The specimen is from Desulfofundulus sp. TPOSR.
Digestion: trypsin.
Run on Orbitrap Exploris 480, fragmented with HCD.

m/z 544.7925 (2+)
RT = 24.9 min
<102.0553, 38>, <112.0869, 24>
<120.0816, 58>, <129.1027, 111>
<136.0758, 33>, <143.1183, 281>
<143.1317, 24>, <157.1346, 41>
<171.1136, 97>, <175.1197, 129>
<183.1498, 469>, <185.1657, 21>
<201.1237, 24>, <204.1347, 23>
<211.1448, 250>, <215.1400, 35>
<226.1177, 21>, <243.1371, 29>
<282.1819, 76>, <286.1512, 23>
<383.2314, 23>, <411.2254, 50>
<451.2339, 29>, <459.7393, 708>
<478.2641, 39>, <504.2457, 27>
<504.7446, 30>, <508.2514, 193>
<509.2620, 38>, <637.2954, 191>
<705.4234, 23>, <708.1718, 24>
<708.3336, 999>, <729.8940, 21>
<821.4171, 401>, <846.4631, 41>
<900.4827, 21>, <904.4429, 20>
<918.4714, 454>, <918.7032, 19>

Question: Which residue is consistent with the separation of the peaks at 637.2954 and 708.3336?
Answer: For a gap of 71.0382, the match is alanine (A), with residue mass 71.0371.

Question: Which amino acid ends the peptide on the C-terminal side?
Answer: R, arginine.

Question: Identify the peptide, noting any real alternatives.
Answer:
* AVPLAEGFER - 0.99

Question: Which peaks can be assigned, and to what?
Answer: 102.06 (immonium E); 112.09 (immonium R-17); 120.08 (immonium F); 143.12 (a2); 171.11 (b2); 175.12 (y1); 183.15 (PL-28 internal); 211.14 (PL internal); 282.18 (PLA internal); 286.15 (y2-18); 411.23 (PLAE internal); 451.23 (y3); 459.74 (y8^2); 508.25 (y4); 637.30 (y5); 708.33 (y6); 821.42 (y7); 918.47 (y8)

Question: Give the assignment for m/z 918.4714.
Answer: The m/z 918.4714 peak is y8, meaning the last 8 residues (PLAEGFER), charge 1+.